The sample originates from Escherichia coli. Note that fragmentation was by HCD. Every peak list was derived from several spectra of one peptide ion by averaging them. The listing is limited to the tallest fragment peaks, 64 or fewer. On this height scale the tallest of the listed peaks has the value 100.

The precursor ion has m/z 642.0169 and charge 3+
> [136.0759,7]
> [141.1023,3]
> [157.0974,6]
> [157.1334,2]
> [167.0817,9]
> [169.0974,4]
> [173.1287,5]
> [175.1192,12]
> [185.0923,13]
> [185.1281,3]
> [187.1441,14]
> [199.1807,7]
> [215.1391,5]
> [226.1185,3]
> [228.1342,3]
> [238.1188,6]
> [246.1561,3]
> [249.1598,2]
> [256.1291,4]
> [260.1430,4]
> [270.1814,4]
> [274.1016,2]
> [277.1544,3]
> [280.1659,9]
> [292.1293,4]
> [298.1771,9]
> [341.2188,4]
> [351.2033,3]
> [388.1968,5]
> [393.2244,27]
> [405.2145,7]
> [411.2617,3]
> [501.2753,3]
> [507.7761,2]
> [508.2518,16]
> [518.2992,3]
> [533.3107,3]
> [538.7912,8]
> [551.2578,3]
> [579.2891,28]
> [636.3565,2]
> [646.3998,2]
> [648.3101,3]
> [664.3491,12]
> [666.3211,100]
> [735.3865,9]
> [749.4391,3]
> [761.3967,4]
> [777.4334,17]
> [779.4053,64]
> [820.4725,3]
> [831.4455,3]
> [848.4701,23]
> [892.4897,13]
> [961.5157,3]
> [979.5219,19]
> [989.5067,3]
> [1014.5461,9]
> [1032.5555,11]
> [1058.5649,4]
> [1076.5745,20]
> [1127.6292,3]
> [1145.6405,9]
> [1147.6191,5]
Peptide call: MKQYLIAPSILSADFAR
How sure: 99%
Close rivals: none in contention
Chemical formula: C88H142N22O24S; Theoretical neutral mass: 1923.0288 Da; Explained intensity: 88%; Bond coverage: 13 of 16; Protein's organism: Escherichia coli; Order not fixed by the main ion series: M1-K2, Q3-L5
Identified fragments: 666.3211 (y6) | 779.4053 (y7) | 579.2891 (y5) | 393.2244 (y3) | 848.4701 (b7) | 1076.5745 (y10) | 979.5219 (y9) | 777.4334 (b6) | 508.2518 (y4) | 892.4897 (y8) | 185.0923 (int(PS)) | 175.1192 (y1) | 664.3491 (b5) | 1032.5555 (b9) | 167.0817 (int(PS-H2O)) | 1014.5461 (b9-H2O) | 1145.6405 (b10) | 298.1771 (int(PSI)) | 280.1659 (int(PSI-H2O)) | 538.7912 (y10²⁺) | 405.2145 (int(QYL)) | 136.0759 (imm(Y)) | 157.0974 (int(PS-CO)) | 238.1188 (int(APS-H2O)) | 1147.6191 (y11) | 256.1291 (int(APS)) | 761.3967 (y7-H2O) | 260.1430 (b2) | 292.1293 (int(QY)) | 169.0974 (int(AP)) | 1058.5649 (y10-H2O) | 961.5157 (y9-H2O) | 141.1023 (int(AP-CO)) | 277.1544 (int(YL)) | 648.3101 (y6-H2O) | 411.2617 (int(PSIL)) | 518.2992 (int(QYLI)) | 185.1281 (int(IA)) | 820.4725 (a7) | 533.3107 (int(KQYL)) | 831.4455 (b7-NH3) | 749.4391 (a6) | 1127.6292 (b10-H2O) | 246.1561 (y2) | 274.1016 (int(SAD)) | 157.1334 (int(IA-CO)) | 636.3565 (a5) | 249.1598 (int(YL-CO)) | 507.7761 (b9-H2O²⁺)